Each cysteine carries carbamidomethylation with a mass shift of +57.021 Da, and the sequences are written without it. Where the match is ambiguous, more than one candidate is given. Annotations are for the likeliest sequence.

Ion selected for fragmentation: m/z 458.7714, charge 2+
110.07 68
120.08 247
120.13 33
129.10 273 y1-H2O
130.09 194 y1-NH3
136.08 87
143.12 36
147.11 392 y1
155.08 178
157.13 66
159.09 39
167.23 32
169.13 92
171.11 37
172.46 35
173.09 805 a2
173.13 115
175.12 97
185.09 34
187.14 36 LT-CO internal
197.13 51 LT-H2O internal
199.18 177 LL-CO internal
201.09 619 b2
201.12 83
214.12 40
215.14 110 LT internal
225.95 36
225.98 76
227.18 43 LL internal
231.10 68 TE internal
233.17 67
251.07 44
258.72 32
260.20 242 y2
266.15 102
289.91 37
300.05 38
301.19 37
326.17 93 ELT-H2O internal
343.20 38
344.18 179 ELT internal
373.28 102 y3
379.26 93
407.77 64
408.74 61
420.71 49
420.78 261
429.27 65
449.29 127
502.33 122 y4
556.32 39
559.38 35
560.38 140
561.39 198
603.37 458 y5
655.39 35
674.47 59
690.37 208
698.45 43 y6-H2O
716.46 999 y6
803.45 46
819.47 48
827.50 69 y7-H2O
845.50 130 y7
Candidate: AELTELLK (high, 99%)
Chemical formula: C41H73N9O14
Calculated monoisotopic mass: 915.5277 Da
Share of listed intensity explained: 61%
Cleavages seen: 7 of 7
Residues the ladder does not order: none

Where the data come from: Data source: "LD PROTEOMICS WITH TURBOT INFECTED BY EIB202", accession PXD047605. Sample origin: Scophthalmus maximus. The sample: material: liver lipid droplets; time: 48 hours post-injection; treatment: PBS injection (control). The protease here was trypsin. Spectra from Q Exactive HF, fragmentation method HCD.